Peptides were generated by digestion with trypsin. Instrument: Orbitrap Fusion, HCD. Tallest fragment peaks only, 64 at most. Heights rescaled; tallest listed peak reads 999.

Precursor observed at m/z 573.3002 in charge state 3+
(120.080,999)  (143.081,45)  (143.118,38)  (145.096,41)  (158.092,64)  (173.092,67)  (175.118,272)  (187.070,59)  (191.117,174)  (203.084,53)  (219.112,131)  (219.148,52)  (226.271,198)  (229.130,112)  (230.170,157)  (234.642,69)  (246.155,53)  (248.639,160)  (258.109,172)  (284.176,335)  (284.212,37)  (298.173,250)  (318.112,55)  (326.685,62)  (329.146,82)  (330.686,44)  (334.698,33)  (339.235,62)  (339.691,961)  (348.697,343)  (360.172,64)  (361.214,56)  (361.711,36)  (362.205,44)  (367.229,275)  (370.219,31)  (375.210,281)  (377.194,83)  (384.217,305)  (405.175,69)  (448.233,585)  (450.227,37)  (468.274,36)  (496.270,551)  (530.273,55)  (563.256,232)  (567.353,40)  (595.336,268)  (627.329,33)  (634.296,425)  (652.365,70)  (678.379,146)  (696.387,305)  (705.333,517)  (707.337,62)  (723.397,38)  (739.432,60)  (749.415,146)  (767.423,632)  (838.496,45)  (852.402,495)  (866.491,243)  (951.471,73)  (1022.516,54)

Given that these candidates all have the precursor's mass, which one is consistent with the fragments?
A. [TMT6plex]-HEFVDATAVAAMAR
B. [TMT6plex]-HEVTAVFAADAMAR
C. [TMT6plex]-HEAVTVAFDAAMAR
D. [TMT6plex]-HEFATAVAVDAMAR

Candidate B. Matched b and y ions stand at 7 for A, 20 for B, 13 for C and 8 for D.

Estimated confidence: 99%
Ion assignments: immonium F (120.080), int AA (143.081), int TA-CO (145.096), y1-NH3 (158.092), int TA (173.092), y1 (175.118), int AD (187.070), int FA-CO (191.117), int AM (203.084), int FA (219.112), y2-NH3 (229.130), cleaved tag (230.170), y2 (246.155), b2++ (248.639), int AAD (258.109), b3++ (298.173), int DAM (318.112), int AADA (329.146), a1 (339.235), b4-H2O++ (339.691), b4++ (348.697), y3-NH3 (360.172), b1 (367.229), b5-H2O++ (375.210), y3 (377.194), b5++ (384.217), int FAAD (405.175), y4 (448.233), a2 (468.274), b2 (496.270), y5 (563.256), b3 (595.336), y6 (634.296), b4-H2O (678.379), b4 (696.387), y7 (705.333), a5 (739.432), b5-H2O (749.415), b5 (767.423), a6 (838.496), y8 (852.402), b6 (866.491), y9 (951.471), y10 (1022.516)